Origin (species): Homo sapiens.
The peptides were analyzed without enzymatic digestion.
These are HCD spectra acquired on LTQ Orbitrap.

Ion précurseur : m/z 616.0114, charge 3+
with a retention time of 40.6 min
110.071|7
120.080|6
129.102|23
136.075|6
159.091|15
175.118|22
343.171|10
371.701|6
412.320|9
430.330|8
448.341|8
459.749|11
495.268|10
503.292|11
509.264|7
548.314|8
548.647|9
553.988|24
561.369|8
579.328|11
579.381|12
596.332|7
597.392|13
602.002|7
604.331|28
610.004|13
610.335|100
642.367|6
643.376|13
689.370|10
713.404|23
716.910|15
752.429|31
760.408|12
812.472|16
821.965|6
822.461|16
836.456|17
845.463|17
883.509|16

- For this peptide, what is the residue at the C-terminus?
  Arginine [R].

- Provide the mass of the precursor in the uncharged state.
  Neutral mass: 1845.012 Da; formula: (m/z − 1.00728) × 3.

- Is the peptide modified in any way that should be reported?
  No, nothing to report.

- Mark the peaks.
  - 175.118: y1 +R
- 503.292: y4 +LSQ
- 579.328: y10^2+
- 643.376: y11^2+ +K
- 716.910: y12^2+ +F
- 752.429: y13^2+ +A
- 553.988: y14^3+ +R
- 343.171: b3 +GER
- 689.370: b6 +AFK
- 760.408: b7 +A
- 509.264: b9^2+ +WA
- 836.456: b15^2+
- 642.367: y5-NH3
- 713.404: y6-NH3
- 812.472: y7-NH3
- 883.509: y8-NH3
- 821.965: y14-NH3^2+
- 371.701: b7-H2O^2+
- 610.004: parent-H2O^3+
- 610.335: parent-NH3^3+
- 120.080: imm. F
- 159.091: imm. W

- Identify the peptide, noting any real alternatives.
  GERAFKAWAVARLSQR (0.99)